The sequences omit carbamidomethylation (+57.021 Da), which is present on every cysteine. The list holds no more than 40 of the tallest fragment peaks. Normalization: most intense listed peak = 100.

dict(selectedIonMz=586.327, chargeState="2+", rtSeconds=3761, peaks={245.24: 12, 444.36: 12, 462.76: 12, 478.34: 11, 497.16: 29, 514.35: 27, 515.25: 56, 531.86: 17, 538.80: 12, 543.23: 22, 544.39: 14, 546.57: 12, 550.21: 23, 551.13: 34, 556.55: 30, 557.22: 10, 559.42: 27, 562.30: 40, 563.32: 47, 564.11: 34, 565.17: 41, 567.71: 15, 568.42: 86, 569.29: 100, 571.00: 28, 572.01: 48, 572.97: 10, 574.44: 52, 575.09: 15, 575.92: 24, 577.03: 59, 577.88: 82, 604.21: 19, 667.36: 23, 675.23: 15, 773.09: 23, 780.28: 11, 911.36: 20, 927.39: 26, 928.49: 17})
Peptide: MLFLVAQDTK[Label:13C(6)] [near certain]
Mods: a heavy SILAC label on K10 | Intensity explained: 27% | Observed mass: 1170.639 Da | Order taken from the database: M1-L2, Q7-K10
Fragment ions:
568.42 y5
577.03 precursor-H2O(2+)
497.16 y4
927.39 y8
667.36 y6
550.21 y5-H2O
604.21 b5
928.49 y8 iso1
675.23 b6
245.24 b2
780.28 y7

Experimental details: Species: Mus musculus. Sample details: strain: TtT/GF; material: cultured cells; silac mix: vehicle (light) and TGFβ (heavy); fraction: fraction 10. Proteins were subjected to digestion with trypsin. Measurements were performed with LTQ Orbitrap as the instrument. Expect fragment mass errors of up to 0.5 m/z.